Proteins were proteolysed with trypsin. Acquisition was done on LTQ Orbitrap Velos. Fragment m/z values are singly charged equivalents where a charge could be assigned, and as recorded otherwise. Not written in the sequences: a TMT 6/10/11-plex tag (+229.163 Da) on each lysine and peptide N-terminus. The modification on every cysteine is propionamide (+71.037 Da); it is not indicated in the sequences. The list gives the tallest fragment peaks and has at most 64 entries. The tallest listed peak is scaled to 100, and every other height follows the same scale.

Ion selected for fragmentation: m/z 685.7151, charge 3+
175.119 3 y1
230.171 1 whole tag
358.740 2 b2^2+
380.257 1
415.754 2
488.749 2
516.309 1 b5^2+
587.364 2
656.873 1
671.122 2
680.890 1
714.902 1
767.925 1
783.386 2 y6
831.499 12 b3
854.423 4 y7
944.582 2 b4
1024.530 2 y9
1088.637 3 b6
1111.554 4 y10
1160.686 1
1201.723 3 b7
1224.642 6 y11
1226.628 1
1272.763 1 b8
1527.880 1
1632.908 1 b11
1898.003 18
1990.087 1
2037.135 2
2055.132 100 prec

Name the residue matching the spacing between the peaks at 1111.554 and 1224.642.
Peak-to-peak difference 113.088; matches leucine or isoleucine (L/I), residue mass 113.084.

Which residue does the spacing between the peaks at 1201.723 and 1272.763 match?
The gap amounts to 71.040; the matching residue is alanine (A) at residue mass 71.037.

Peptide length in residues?
Peptide length = 14 residues.

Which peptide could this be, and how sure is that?
KEDISGIASCVFTR (prob. 99%)